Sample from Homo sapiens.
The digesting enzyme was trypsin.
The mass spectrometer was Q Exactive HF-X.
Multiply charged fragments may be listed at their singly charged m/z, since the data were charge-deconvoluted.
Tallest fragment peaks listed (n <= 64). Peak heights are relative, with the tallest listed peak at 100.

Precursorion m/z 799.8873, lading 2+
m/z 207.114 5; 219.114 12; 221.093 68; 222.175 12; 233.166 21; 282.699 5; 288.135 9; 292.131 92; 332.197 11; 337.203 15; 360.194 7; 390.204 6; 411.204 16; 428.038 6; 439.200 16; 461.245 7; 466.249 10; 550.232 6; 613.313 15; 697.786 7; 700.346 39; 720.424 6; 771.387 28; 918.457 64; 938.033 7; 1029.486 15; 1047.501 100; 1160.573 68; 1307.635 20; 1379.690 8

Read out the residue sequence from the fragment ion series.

Since the precursor at m/z 799.8873 has charge 2+, its neutral mass is 1597.760 Da.

y series, reading in from the C-terminus, initial value water plus a proton (19.018):
y? 222.175: +203.157 = a stretch that the mass alone does not identify
y? 337.203: +115.028 = D
y? 466.249: +129.046 = E
y? 613.313: +147.064 = F
y? 700.346: +87.033 = S
y? 771.387: +71.041 = A
y? 918.457: +147.070 = F
y? 1047.501: +129.044 = E
y? 1160.573: +113.072 = L/I
y? 1307.635: +147.062 = F
Last y -> MH+ (whole peptide): 291.13 = possibly Q + Y (order not shown)

We read the b series from the N-terminus, starting from a proton (1.007):
b2 221.093: +220.086 = possibly G + Y (order not shown)
b3 292.131: +71.038 = A
b4 439.200: +147.069 = F

Together the steps give [220.086]AFLEFASFED[203.157], with each open stretch written as its mass. L is written for L/I.

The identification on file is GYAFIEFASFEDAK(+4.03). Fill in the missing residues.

220.086 Da is GY, whose residues add up to 220.085.
203.157 Da is AK(+4.03), whose residues add up to 203.157.
The peptide's calculated mass is 1597.760 Da.

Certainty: 99%
Interpreted peaks:
- 219.11: int(AF)
- 221.09: b2
- 222.18: y2
- 292.13: b3
- 332.20: int(AFI)
- 337.20: y3
- 390.20: int(FIE)
- 411.20: a4
- 439.20: b4
- 461.25: int(AFIE)
- 466.25: y4
- 613.31: y5
- 700.35: y6
- 771.39: y7
- 918.46: y8
- 1029.49: y9-H2O
- 1047.50: y9
- 1160.57: y10
- 1307.64: y11